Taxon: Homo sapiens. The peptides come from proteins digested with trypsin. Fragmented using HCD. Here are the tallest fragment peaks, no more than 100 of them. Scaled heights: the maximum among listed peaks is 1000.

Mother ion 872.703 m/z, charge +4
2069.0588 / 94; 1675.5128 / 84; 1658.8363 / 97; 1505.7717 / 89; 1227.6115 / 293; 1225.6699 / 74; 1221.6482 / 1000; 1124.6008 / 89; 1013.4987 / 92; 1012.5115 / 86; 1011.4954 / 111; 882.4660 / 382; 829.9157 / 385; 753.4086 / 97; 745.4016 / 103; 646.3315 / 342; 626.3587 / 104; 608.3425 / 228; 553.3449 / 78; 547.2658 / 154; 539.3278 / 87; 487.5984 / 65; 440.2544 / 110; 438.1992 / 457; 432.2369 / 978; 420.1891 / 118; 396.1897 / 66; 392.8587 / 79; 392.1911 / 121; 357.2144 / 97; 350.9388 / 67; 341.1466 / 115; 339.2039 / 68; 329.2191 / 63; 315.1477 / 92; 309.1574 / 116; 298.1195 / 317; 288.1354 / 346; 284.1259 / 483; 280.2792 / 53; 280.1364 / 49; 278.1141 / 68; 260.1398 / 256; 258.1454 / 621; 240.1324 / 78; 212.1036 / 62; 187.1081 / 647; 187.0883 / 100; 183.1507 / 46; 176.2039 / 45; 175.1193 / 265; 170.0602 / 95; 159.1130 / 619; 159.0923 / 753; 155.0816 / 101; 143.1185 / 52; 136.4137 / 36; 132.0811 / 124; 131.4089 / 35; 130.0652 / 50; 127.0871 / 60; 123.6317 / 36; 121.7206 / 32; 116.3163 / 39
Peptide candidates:
1) SVAVSSIAGSTELLVTWQPGPGEPLEHVVDWAR: 90%
Modifications: none
Elemental formula: C157H243N41O49
Explained intensity: 74%
Backbone bonds with an ion: 13 of 32
Protein's organism: Homo sapiens
Annotated peaks:
175.1193 → y1
432.2369 → y3
547.2658 → y4
646.3315 → y5
745.4016 → y6
882.4660 → y7
1011.4954 → y8
1124.6008 → y9
1221.6482 → y10
1658.8363 → y15
829.9157 → y15++
187.1081 → b2
258.1454 → b3
357.2144 → b4
240.1324 → b3-H2O
339.2039 → b4-H2O
626.3587 → b7-H2O
159.1130 → a2
329.2191 → a4
127.0871 → internal PG-CO
155.0816 → internal PG
212.1036 → internal GPG
260.1398 → internal TW-CO
284.1259 → internal PGE
288.1354 → internal TW
309.1574 → internal PGPG
315.1477 → internal WQ
341.1466 → internal GPGE
438.1992 → internal PGPGE
159.0923 → imm. W